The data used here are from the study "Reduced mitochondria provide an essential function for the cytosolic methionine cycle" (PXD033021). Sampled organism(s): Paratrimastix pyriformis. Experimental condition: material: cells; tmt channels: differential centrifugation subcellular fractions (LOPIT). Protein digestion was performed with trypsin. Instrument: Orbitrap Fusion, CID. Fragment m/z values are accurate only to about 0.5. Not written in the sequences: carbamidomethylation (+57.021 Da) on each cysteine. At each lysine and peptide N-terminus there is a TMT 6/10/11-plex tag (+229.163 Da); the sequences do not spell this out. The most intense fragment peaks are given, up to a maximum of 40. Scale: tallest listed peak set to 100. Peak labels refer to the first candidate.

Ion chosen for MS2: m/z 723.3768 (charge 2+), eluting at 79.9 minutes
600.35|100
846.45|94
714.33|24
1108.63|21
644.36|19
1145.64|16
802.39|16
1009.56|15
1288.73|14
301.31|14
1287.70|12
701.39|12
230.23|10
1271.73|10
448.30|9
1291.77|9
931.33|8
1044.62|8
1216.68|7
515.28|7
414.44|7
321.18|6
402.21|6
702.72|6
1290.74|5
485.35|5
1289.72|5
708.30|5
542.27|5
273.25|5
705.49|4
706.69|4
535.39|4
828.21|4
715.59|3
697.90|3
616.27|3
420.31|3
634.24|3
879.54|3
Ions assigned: 273.25 a1; 301.31 b1; 321.18 y2-17; 402.21 b2; 420.31 y3-17; 515.28 b3; 600.35 y4; 616.27 a4; 644.36 b4; 714.33 prec-18(2+); 802.39 y6; 846.45 b6; 931.33 y7; 1009.56 b7; 1044.62 y8; 1108.63 b8; 1145.64 y9; 1271.73 b9
First choice: ATLESDYVYR
Estimated confidence: secure, 99%
Modified residues: only the fixed ones
Chemical formula: C62[13C]4H101N14[15N]O21
Calculated monoisotopic mass: 1444.7401 Da
Share of listed intensity explained: 73%
Species: Paratrimastix pyriformis
Stretches of unproven order: S5-D6